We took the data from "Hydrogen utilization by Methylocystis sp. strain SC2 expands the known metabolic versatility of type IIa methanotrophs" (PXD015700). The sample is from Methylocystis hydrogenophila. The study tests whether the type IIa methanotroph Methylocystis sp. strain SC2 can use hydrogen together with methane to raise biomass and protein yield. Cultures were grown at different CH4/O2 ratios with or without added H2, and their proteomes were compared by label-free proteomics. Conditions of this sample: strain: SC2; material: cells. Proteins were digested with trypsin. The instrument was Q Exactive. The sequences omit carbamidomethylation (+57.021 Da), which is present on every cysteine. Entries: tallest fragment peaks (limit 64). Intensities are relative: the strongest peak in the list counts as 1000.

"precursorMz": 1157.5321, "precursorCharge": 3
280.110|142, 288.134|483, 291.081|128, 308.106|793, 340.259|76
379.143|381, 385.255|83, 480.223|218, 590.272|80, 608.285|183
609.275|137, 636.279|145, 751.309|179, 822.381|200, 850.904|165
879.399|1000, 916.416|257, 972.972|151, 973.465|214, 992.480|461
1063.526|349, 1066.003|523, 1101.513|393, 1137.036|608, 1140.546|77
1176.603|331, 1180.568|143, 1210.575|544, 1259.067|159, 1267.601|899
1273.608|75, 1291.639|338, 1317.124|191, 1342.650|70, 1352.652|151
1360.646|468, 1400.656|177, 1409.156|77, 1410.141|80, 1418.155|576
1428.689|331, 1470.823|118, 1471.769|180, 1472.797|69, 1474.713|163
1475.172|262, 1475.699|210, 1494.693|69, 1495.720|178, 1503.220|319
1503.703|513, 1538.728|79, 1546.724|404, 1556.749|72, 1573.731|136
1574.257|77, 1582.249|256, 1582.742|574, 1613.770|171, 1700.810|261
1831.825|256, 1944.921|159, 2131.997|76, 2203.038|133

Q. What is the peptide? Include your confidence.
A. FCASGLDSVNFAAGEIMSGQHDLAIGGGVESMSR (confident)

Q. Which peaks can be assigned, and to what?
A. 480.223 is y4; 609.275 is y5 +E; 822.381 is y8 +GGV; 879.399 is y9 +G; 992.480 is y10 +I; 1063.526 is y11 +A; 1176.603 is y12 +L; 1291.639 is y13 +D; 1428.689 is y14 +H; 1556.749 is y15 +Q; 1613.770 is y16 +G; 1700.810 is y17 +S; 850.904 is y17++; 1831.825 is y18 +M; 916.416 is y18++; 1944.921 is y19 +I; 972.972 is y19++; 1066.003 is y21++ +GE; 1101.513 is y22++ +A; 1137.036 is y23++ +A; 1210.575 is y24++ +F; 1267.601 is y25++ +N; 1317.124 is y26++ +V; 1360.646 is y27++ +S; 1418.155 is y28++ +D; 1474.713 is y29++ +L; 1503.220 is y30++ +G; 1546.724 is y31++ +S; 1582.249 is y32++ +A; 308.106 is b2 +FC; 379.143 is b3 +A; 636.279 is b6 +SGL; 751.309 is b7 +D; 1273.608 is y13-H2O; 1538.728 is y15-H2O; 1259.067 is y25-NH3++; 1409.156 is y28-H2O++; 1494.693 is y30-NH3++; 1573.731 is y32-NH3++; 280.110 is a2; 608.285 is a6; 1582.742 is y32++ M+1